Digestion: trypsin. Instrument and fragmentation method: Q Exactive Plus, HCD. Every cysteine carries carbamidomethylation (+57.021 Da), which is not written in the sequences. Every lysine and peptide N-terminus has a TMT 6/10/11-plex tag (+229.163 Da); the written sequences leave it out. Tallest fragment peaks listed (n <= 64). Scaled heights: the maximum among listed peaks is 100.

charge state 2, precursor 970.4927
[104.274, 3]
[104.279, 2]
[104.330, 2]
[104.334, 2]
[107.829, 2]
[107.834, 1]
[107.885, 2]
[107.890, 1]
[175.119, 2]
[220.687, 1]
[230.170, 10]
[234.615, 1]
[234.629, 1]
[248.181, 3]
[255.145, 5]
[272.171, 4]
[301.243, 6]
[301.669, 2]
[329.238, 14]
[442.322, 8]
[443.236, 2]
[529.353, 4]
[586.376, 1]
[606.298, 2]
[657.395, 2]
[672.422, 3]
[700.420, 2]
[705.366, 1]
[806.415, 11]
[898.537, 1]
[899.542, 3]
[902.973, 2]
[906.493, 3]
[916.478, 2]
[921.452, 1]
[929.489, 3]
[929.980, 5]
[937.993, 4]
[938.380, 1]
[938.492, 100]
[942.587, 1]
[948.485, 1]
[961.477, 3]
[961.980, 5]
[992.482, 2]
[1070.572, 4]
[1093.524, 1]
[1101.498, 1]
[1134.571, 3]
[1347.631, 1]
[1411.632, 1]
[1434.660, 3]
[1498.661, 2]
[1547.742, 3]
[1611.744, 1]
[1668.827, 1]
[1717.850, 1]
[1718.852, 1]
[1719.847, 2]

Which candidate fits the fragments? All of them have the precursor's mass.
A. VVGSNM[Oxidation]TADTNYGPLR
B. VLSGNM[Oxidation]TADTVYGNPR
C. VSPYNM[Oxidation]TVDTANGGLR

The answer is VLSGNM[Oxidation]TADTVYGNPR, option B. Looking at matched b and y ions, we get 3 for A, 19 for B and 3 for C.

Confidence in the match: 0.99
Matched peaks:
| m/z | ion |
|---|---|
| 175.119 | y(1) |
| 272.171 | y(2) |
| 443.236 | y(4) |
| 606.298 | y(5) |
| 705.366 | y(6) |
| 806.415 | y(7) |
| 921.452 | y(8) |
| 992.482 | y(9) |
| 1093.524 | y(10) |
| 1411.632 | y(13) |
| 1498.661 | y(14) |
| 1611.744 | y(15) |
| 329.238 | b(1) |
| 442.322 | b(2) |
| 529.353 | b(3) |
| 586.376 | b(4) |
| 700.420 | b(5) |
| 1134.571 | b(9) |
| 1668.827 | b(14) |
| 255.145 | y(2)-NH3 |
| 1347.631 | y(13)-CH4SO |
| 1434.660 | y(14)-CH4SO |
| 1547.742 | y(15)-CH4SO |
| 1070.572 | b(9)-CH4SO |
| 301.243 | a(1) |
| 672.422 | a(5) |
| 938.492 | prec-CH4SO^2 |
| 961.477 | prec-H2O^2 |
| 961.980 | prec-NH3^2 |
| 230.170 | intact tag |